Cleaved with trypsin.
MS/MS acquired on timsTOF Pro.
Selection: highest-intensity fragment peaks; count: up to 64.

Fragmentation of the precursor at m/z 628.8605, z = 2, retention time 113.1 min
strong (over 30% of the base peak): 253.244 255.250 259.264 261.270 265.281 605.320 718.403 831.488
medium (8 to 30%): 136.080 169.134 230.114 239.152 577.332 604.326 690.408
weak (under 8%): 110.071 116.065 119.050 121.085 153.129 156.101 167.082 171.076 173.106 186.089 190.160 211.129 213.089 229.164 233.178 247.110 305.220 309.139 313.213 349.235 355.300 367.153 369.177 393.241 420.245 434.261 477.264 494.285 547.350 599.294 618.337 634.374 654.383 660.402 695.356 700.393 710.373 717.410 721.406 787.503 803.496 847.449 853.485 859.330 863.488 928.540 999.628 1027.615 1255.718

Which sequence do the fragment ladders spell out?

For the precursor at m/z 628.8605 in charge state 2+, the neutral mass is 1255.706 Da.

b ladder, starting at 1.007 for a proton, read from the N-terminus:
b1 420.245: +419.238 = D with the terminal +304.21
b2 477.264: +57.019 = G
b3 605.320: +128.056 = Q
b4 718.403: +113.083 = L/I
b5 831.488: +113.085 = L/I
b6 928.540: +97.052 = P
b7 1027.615: +99.075 = V
Remainder from the last b ion to MH+ minus water: 211.09 = a mass that would fit N + P

Together the steps give (+304.21)-DGQLLPV[211.09 Da], with each open stretch written as its mass. Leu and Ile weigh the same, so both are written L.

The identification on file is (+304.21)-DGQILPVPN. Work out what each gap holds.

211.09 Da is PN, whose residues add up to 211.096.
Whole peptide: calculated 1255.710 Da, measured 1255.706.

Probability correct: 99%
Fragment assignments:
  213.089 y2-NH3
  230.114 y2
  420.245 b1
  477.264 b2
  577.332 a3
  605.320 b3
  690.408 a4
  700.393 b4-H2O
  718.403 b4
  803.496 a5
  831.488 b5
  928.540 b6
  1027.615 b7